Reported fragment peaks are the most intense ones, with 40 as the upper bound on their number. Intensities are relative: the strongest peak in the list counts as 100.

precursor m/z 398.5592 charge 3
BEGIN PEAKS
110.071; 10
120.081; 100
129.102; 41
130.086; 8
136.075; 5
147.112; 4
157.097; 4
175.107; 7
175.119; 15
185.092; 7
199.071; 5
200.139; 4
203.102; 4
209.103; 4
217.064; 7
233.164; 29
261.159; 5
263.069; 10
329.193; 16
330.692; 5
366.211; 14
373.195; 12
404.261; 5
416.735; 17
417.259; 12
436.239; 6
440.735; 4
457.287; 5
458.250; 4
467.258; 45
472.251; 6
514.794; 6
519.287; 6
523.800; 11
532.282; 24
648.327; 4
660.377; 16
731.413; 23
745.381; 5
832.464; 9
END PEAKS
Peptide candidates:
- FLTTAKDKNR (prob. 0.99)
Modifications: none; Theoretical neutral mass: 1192.6564 Da; Matched intensity: 68%; Bond coverage: 8 of 9; Protein: Complement C3 (C3, P01024); Taxon: Homo sapiens; Residues the ladder does not order: K8-N9
What each peak is:
| m/z | ion |
|---|---|
| 175.119 | y1+ |
| 417.259 | y3+ |
| 532.282 | y4+ |
| 660.377 | y5+ |
| 330.692 | y5++ |
| 731.413 | y6+ |
| 366.211 | y6++ |
| 832.464 | y7+ |
| 416.735 | y7++ |
| 467.258 | y8++ |
| 523.800 | y9++ |
| 261.159 | b2+ |
| 458.250 | y8-H2O++ |
| 514.794 | y9-H2O++ |
| 233.164 | a2+ |
| 175.107 | internal TT-CO |
| 185.092 | internal TT-H2O |
| 200.139 | internal AK |
| 203.102 | internal TT |
| 120.081 | F immonium |

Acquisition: This sample is of Homo sapiens origin. Conditions of this sample: material: right atrium biopsy; clinical group: mitral valve regurgitation; fraction: 12. Digestion: trypsin. Measured on Q Exactive (HCD).